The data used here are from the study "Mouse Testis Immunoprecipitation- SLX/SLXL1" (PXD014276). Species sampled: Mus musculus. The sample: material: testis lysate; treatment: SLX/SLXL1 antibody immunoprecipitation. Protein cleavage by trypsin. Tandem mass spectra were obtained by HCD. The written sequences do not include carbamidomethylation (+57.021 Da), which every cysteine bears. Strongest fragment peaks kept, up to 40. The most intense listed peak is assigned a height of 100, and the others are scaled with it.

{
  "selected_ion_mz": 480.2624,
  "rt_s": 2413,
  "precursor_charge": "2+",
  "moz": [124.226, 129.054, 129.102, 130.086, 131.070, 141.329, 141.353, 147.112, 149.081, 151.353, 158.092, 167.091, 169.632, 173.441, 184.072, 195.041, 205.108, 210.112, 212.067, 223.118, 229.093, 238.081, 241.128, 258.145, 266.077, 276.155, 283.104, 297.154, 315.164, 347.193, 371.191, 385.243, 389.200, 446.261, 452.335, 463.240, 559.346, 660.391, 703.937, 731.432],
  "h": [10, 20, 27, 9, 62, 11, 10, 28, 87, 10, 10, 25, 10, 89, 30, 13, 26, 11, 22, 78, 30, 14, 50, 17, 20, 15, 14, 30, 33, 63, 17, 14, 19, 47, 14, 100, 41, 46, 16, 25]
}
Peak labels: y3 347.193; y4 446.261; y6 660.391; y5 559.346; b2 229.093; y1 147.112; y1-H2O 129.102; y7 731.432; b2-NH3 212.067; y2-H2O 258.145; y2 276.155; b3-NH3 283.104; int. ATLV 385.243; y1-NH3 130.086
Call: NNATLVAEK
Conf.: 0.99
Formula: C40H70N12O15; Mass error: +2.0 ppm; Explained intensity: 33%; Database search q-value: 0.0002; From protein: Coiled-coil domain-containing protein 88B (Ccdc88b, Q4QRL3); Protein positions: 991-999; Neutral mass: 958.510 Da; Order not shown by the fragments: none